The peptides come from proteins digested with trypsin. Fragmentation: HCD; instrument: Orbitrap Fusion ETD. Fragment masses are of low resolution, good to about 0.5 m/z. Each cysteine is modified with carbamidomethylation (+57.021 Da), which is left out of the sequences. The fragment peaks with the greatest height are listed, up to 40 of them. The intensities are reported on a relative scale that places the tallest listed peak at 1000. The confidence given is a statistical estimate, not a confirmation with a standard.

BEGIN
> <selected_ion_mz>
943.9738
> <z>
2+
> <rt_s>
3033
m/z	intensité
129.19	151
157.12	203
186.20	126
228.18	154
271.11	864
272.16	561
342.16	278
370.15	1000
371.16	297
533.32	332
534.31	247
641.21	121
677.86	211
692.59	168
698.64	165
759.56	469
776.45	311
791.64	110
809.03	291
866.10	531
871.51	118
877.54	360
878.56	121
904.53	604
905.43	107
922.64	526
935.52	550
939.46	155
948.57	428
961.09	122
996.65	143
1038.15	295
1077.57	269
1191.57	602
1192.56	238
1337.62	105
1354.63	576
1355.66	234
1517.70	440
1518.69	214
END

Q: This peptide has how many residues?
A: A total of 16 residues.

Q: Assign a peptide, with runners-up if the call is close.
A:
1) [Carbamyl]-INVYYNEATGGKYVPR (90%)

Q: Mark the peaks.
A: 534.31 is y4, 776.45 is y7 +GGK, 877.54 is y8 +T, 948.57 is y9 +A, 1077.57 is y10 +E, 1191.57 is y11 +N, 1354.63 is y12 +Y, 677.86 is y12^2, 1517.70 is y13 +Y, 759.56 is y13^2, 809.03 is y14^2 +V, 866.10 is y15^2 +N, 157.12 is b1 +[Carbamyl]-I, 271.11 is b2 +N, 370.15 is b3 +V, 533.32 is b4 +Y, 939.46 is b7 +YNE, 1337.62 is y12-NH3, 129.19 is a1, 342.16 is a3, 878.56 is y8 iso1, 1192.56 is y11 iso1, 1355.66 is y12 iso1, 1518.69 is y13 iso1

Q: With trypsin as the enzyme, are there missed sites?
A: Yes; the enzyme missed 1, after K12.